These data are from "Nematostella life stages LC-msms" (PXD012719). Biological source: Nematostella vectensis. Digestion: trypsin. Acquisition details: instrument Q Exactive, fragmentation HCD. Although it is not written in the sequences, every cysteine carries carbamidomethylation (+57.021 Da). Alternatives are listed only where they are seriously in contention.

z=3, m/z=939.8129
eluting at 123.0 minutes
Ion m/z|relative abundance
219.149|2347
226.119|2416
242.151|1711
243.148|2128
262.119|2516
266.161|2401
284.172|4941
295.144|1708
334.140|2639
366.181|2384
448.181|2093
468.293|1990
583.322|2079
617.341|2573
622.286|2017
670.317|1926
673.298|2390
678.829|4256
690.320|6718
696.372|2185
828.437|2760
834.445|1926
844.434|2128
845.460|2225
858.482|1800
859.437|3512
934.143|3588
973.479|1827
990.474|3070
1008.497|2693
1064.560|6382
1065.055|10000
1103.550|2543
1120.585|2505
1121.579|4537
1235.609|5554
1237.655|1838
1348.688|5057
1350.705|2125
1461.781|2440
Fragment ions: 262.119 internal-FN; 266.161 y2-H2O; 284.172 y2; 295.144 internal-FF; 334.140 b3; 448.181 b4; 468.293 y4; 583.322 y5; 622.286 b11(2+); 670.317 b12-NH3(2+); 673.298 b6-NH3; 678.829 b12(2+); 690.320 b6; 858.482 y7; 934.143 precursor-NH3(3+); 1064.560 y18(2+); 1065.055 y18(2+) M+1; 1103.550 y9-NH3; 1120.585 y9; 1121.579 y19(2+); 1235.609 y10; 1348.688 y11; 1461.781 y12
Candidates, best first:
#1 DAFNKNPNLDNLLLDDFFKDAIHK | firm
Modifications: none | Formula: C128H193N33O39 | Neutral mass: 2816.417 Da